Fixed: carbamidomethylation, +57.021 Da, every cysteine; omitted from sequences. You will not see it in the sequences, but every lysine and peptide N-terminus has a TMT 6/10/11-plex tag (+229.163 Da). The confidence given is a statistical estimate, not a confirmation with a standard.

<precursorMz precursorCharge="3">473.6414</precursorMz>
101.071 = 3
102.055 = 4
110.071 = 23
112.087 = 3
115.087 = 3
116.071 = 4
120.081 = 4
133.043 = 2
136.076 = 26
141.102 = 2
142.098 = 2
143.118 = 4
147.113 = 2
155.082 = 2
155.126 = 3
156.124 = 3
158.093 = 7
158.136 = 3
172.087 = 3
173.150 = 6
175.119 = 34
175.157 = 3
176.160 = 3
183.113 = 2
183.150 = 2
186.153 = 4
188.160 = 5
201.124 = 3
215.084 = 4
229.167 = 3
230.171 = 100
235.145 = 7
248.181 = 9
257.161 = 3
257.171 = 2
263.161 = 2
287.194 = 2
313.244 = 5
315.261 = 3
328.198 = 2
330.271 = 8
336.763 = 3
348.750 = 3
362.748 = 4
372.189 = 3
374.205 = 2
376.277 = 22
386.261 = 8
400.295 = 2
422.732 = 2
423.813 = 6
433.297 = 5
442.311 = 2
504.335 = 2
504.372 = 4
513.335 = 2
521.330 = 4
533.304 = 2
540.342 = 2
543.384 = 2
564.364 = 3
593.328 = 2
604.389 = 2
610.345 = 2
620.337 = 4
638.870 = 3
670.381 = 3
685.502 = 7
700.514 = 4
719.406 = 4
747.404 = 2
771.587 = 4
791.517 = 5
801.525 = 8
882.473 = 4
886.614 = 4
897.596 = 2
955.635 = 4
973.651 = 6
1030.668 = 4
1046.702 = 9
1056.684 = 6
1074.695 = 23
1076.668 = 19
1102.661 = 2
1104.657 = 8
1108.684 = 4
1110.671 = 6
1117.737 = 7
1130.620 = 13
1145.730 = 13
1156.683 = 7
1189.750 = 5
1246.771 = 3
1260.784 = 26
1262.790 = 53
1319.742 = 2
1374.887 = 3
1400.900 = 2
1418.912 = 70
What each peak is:
- 175.119: y1
- 533.304: y5
- 620.337: y6
- 719.406: y7
- 1076.668: y8
- 700.514: b2
- 400.295: b3^2
- 886.614: b4
- 973.651: b5
- 1074.695: b6
- 1145.730: b7
- 158.093: y1-NH3
- 257.161: y2-NH3
- 328.198: y3-NH3
- 955.635: b5-H2O
- 1056.684: b6-H2O
- 564.364: b7-H2O^2
- 315.261: a1
- 771.587: a3
- 1046.702: a6
- 1117.737: a7
- 1418.912: prec
- 112.087: Imm-R-NH3
- 230.171: intact tag
Suggested sequence: LKVSSTAVR (confident)
Molecular formula: C57[13C]8H117N15[15N]2O17; Monoisotopic mass: 1417.9022 Da; Precursor mass error: +0.1 ppm; Share of listed intensity explained: 45%; Cleavages seen: 8 of 8; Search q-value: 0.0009; From protein: Low-density lipoprotein receptor (LDLR, P01130); Neutral mass: 1417.902 Da; Order not shown by the fragments: none

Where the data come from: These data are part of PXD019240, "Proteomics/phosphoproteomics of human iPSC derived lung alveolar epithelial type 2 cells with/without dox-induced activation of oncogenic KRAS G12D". The biological material was derived from Homo sapiens. Recorded for this sample: strain: iPSC line with NKX2-1 GFP and SFTPC tdTomato reporters; material: iPSC-derived alveolar epithelial type 2 cells; genotype: doxycycline-inducible KRAS G12D in AAVS1; extract: whole proteome; tmt mix: doxycycline vs vehicle. Protease: trypsin. Mass spectrometer used: Q Exactive HF-X. Fragment peaks have been charge-reduced to 1+ wherever their charge could be determined.